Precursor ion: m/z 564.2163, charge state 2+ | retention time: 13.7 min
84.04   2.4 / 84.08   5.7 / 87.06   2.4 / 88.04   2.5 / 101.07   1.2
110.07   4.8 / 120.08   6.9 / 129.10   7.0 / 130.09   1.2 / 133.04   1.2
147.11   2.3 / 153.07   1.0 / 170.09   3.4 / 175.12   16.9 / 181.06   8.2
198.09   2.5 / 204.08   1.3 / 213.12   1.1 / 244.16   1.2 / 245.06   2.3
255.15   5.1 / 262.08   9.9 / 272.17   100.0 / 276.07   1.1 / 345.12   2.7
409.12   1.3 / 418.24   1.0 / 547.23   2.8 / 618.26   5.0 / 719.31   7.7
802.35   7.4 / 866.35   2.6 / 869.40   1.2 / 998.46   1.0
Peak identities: {"272.17": "y2+", "175.12": "y1+", "262.08": "b2+", "719.31": "y6+", "802.35": "y7-CH4SO+", "255.15": "y2-NH3+", "618.26": "y5+", "547.23": "y4+", "345.12": "b3-CH4SO+", "866.35": "y7+", "88.04": "Imm-D", "198.09": "b2-CH4SO+", "87.06": "a1+", "245.06": "b2-NH3+", "409.12": "b3+", "133.04": "Imm-C(cam)", "276.07": "internal C(cam)D"}
Rank 1: NM(ox)M(ox)TAC(cam)DPR
Est. probability: 0.99
Modified residues: oxidation on M2, oxidation on M3 and carbamidomethylation on C6
Chemical formula: C41H70N14O17S3
Error: -2.2 ppm
Explained intensity: 77%
Observed mass: 1126.418 Da

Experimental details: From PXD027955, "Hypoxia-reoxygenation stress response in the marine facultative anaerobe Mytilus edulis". The biological material was derived from Mytilus edulis. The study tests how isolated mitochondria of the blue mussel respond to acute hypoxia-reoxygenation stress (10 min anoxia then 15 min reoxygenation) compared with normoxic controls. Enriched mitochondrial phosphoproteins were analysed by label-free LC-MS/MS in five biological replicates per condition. The sample: material: digestive gland mitochondria; extract: phosphoprotein enrichment; treatment: hypoxia-reoxygenation (10 min anoxia, 15 min reoxygenation). Proteolytic enzyme: trypsin. Which instrument? Q Exactive.